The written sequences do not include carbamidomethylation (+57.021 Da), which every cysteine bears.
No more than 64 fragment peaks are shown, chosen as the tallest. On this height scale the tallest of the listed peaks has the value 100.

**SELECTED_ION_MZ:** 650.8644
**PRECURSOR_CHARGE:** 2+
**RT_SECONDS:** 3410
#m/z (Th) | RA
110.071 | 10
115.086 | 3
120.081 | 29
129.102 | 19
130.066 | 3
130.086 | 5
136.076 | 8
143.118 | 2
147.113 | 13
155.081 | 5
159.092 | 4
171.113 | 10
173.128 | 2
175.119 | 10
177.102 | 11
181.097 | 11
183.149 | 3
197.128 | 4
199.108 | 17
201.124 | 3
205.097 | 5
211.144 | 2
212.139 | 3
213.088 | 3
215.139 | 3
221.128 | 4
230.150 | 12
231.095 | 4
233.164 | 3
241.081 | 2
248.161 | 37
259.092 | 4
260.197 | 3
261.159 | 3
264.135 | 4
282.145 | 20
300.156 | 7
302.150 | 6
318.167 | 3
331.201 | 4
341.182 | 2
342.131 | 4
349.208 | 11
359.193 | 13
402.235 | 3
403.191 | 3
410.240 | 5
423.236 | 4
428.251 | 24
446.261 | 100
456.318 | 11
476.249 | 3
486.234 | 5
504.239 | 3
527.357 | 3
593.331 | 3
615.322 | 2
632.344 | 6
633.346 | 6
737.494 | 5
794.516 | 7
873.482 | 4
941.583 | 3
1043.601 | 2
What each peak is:
147.11 → y1
260.20 → y2
456.32 → y4
527.36 → y5
737.49 → y7
794.52 → y8
941.58 → y9
259.09 → b2
129.10 → y1-H2O
130.09 → y1-NH3
241.08 → b2-H2O
342.13 → b3-H2O
231.10 → a2
120.08 → F immonium
Match: EETFGPLAPVIK
Match confidence: 99%
Next best: none in contention
Modified residues: none | Formula: C61H97N13O18 | Precursor mass error: +5.2 ppm | Intensity explained: 21% | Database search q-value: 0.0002 | Protein: Succinate-semialdehyde dehydrogenase (ALDH5A1, G1SIY9) | Location: 424-435 | Protein's organism: Oryctolagus cuniculus | Residues whose order the peaks leave open: P6-L7, P9-V10

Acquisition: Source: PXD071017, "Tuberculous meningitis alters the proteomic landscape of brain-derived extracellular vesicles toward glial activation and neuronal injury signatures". The sample was obtained from Oryctolagus cuniculus. Conditions of this sample: material: brain-derived extracellular vesicles. Proteins were cut into peptides with trypsin. Acquired on Orbitrap Exploris 240.